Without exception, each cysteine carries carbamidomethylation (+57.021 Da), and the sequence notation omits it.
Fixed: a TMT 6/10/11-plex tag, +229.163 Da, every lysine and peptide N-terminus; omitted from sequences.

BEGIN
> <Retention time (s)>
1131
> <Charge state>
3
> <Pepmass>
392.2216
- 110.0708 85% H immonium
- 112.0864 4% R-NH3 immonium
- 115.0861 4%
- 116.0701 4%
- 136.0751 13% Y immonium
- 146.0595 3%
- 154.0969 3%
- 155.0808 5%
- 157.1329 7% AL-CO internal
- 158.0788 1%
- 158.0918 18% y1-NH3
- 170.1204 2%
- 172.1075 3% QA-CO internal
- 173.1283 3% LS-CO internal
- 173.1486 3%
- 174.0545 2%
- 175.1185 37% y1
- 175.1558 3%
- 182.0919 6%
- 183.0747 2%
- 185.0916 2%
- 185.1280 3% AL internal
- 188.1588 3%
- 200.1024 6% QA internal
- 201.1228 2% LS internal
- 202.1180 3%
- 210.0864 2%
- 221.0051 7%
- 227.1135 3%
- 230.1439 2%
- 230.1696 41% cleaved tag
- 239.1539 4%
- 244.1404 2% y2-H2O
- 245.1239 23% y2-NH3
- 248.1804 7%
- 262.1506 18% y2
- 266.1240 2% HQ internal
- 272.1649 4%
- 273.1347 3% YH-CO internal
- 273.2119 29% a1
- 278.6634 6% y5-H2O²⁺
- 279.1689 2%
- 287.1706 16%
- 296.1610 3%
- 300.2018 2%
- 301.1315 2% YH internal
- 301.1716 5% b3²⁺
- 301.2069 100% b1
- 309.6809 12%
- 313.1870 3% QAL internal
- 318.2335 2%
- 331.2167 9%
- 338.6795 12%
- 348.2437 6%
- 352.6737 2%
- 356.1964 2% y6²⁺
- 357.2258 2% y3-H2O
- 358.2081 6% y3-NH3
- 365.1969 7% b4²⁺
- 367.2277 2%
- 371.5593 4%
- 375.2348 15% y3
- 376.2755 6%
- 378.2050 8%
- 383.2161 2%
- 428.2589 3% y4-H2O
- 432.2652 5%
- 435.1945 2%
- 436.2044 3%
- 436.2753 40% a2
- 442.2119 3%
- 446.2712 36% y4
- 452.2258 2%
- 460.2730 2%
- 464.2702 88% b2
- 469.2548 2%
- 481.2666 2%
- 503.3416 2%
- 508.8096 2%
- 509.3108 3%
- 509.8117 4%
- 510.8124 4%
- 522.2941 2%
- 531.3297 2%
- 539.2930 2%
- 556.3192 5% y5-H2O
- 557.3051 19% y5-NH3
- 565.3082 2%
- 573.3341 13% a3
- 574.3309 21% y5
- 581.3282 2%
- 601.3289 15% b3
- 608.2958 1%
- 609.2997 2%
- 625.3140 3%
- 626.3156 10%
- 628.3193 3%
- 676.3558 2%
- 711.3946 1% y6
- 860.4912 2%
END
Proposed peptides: {"AYHQALSR": "confident"}
Modified residues: only the fixed ones
Matched intensity: 75%
Backbone bonds with an ion: 7 of 7
Source protein: Perilipin-2 (Plin2, P43883)
Protein positions: 229-236
Species: Mus musculus

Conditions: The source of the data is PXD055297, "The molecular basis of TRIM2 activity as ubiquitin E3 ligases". The study covers Homo sapiens and Mus musculus. Conditions of this sample: method: TMT isobaric labelling, high pH reversed-phase fractionation, nanoLC-MS/MS DDA; fraction: fraction 10. The proteins were cleaved with trypsin. Ion dissociation was performed by HCD.